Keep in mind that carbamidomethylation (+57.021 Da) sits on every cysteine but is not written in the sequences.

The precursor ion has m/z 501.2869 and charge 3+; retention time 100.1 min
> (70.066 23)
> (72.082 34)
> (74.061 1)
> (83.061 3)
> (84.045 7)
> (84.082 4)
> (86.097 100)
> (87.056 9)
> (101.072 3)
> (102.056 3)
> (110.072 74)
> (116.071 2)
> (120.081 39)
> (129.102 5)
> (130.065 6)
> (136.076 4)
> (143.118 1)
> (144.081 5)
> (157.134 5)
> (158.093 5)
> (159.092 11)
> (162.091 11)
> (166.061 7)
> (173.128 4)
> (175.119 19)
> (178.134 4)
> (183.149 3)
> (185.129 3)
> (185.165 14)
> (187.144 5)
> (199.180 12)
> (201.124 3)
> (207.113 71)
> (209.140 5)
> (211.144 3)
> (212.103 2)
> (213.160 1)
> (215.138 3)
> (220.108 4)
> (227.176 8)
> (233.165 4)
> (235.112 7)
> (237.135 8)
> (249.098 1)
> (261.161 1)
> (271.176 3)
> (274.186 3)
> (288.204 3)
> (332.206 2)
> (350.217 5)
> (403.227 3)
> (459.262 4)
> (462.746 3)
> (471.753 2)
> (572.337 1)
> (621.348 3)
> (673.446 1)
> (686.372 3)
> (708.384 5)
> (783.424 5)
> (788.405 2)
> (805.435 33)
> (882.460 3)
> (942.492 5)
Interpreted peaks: y1 (175.119); y2 (288.204); y4 (621.348); y5 (708.384); y6 (805.435); y6²⁺ (403.227); y7 (942.492); y7²⁺ (471.753); b2 (235.112); y1-NH3 (158.093); y2-NH3 (271.176); y6-NH3 (788.405); y7-H2O²⁺ (462.746); a2 (207.113); int(IV-CO) (185.165); int(II-CO) (199.180); int(VH-CO) (209.140); int(IV) (213.160); int(II) (227.176); int(FI-CO) (233.165); int(VH) (237.135); int(FI) (261.161); int(IVH) (350.217); imm P (70.066); imm V (72.082); imm L/I (86.097); imm H (110.072); imm F (120.081); imm W (159.092)
Sequence: SFIIVHPSWFIR
Confidence: high
Modified residues: none
Molecular formula: C75H108N18O15
Calculated monoisotopic mass: 1500.8242 Da
Error: +9.8 ppm
Explained intensity: 79%
Bond coverage: 7 of 11
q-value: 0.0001
Precursor neutral mass: 1500.839 Da
Order not shown by the fragments: S1-F2, I3-V5, W9-F10

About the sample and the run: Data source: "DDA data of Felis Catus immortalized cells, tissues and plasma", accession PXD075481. The sample was sourced from Felis catus. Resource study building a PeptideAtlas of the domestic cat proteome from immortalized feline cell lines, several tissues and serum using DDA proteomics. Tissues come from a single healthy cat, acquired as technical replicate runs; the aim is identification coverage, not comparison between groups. Experimental condition: material: brain tissue; health: healthy. Proteolytic enzyme: trypsin. Tandem mass spectra were obtained on Q Exactive HF by means of HCD fragmentation.